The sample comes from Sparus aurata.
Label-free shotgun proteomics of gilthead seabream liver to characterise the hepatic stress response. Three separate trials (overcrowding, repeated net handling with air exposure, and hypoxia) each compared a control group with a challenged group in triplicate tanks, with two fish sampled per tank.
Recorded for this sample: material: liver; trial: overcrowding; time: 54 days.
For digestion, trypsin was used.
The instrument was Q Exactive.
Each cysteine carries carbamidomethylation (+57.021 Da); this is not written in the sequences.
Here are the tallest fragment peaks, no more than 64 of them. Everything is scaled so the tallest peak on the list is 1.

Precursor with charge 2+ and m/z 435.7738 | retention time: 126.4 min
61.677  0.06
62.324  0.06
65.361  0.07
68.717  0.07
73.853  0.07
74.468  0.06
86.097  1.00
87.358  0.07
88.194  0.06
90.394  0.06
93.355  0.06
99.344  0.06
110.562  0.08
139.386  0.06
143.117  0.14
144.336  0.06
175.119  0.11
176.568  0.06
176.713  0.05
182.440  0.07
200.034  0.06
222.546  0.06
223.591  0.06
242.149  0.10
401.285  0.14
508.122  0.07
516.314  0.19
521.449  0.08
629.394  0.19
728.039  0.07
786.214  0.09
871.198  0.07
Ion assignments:
175.119,y1 +R
401.285,y3 +LL
516.314,y4 +D
629.394,y5 +L
242.149,b3 +AGI
86.097,imm. L/I
Peptide: AGILDLLR (confidence 95%)
Formula: C39H71N11O11; Calculated mass: 869.5335 Da; Explained intensity: 49%; Bond coverage: 4 of 7